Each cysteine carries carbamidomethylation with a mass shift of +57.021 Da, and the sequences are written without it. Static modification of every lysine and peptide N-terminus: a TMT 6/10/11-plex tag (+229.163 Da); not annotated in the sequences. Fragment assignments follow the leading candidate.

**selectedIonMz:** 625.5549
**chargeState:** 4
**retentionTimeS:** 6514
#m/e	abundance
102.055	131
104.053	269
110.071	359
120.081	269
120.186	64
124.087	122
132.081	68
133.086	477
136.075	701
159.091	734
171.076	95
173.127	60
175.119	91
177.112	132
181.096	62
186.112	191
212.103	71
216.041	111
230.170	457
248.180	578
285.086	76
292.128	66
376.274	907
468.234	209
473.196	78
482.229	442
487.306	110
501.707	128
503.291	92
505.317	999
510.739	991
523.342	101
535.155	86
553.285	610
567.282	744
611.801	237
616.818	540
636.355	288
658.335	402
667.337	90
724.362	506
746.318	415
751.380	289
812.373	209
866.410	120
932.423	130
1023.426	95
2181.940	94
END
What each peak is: 376.274 [y1 +K], 505.317 [y2 +E], 636.355 [y3 +M], 751.380 [y4 +D], 866.410 [y5 +D], 473.196 [b1 +Y[Phospho]], 812.373 [b4 +PIE], 616.818 [b8++], 667.337 [b9++ +T], 724.362 [b10++ +N], 932.423 [b13++ +WDD], 487.306 [y2-H2O], 658.335 [b9-H2O++], 102.055 [immonium E], 104.053 [immonium M], 110.071 [immonium H], 136.075 [immonium Y], 159.091 [immonium W], 216.041 [immonium Y(ph)], 230.170 [whole tag]
Peptide call: Y[Phospho]PIEHGIITNWDDMEK
Probability correct: 99%
Could also be: none in contention
PTMs: phosphorylation on Y1; Calculated mass: 2498.1959 Da; Precursor error: -2.1 ppm; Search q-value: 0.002; Precursor neutral mass: 2498.190 Da

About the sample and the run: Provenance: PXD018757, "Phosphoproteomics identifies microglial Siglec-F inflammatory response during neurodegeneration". Organism(s): Mus musculus. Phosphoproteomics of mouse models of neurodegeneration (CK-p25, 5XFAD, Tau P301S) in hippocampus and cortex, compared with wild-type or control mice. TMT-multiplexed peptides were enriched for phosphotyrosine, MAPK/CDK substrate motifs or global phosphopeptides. Recorded for this sample: method: TMT labelled, phosphopeptide enrichment, LC-MS/MS; extract: phosphotyrosine enrichment. The proteins had been digested by trypsin. Fragmentation | HCD.